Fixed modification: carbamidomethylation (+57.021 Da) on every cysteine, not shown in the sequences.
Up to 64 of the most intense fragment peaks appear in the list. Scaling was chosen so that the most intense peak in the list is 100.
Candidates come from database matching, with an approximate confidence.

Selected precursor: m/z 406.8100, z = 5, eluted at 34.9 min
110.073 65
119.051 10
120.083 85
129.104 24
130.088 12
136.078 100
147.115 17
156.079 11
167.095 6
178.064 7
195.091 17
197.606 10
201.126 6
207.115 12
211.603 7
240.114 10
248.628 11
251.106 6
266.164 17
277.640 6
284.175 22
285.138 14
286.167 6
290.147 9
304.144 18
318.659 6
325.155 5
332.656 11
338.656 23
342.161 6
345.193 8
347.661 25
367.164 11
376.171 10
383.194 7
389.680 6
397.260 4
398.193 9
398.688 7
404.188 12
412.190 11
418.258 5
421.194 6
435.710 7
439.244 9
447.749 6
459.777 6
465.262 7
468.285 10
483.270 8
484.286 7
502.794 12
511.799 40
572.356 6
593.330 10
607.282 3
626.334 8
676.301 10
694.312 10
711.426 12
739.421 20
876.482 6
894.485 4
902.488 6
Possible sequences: {"[Acetyl]-FHRQSFYSTRPPSIHK": "high"}
Mods: acetylation on the N-terminus; Elemental formula: C93H136N28O24; Monoisotopic mass: 2029.0282 Da; Bonds covered: 6 of 15; Source protein: Paired immunoglobulin-like type 2 receptor alpha (PILRA, Q9UKJ1); Position in protein: 76-91; Taxon: Homo sapiens; Order not fixed by the main ion series: F1-F6, T9-S13
Identified fragments:
* 147.115 = y1
* 284.175 = y2
* 397.260 = y3
* 468.285 = y8++
* 511.799 = y9++
* 593.330 = y10++
* 129.104 = y1-H2O
* 130.088 = y1-NH3
* 266.164 = y2-H2O
* 502.794 = y9-H2O++
* 201.126 = int SI
* 251.106 = int YS
* 345.193 = int STR
* 110.073 = H immonium
* 120.083 = F immonium
* 136.078 = Y immonium

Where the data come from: Sample organism: Homo sapiens. Fragmentation was done with HCD.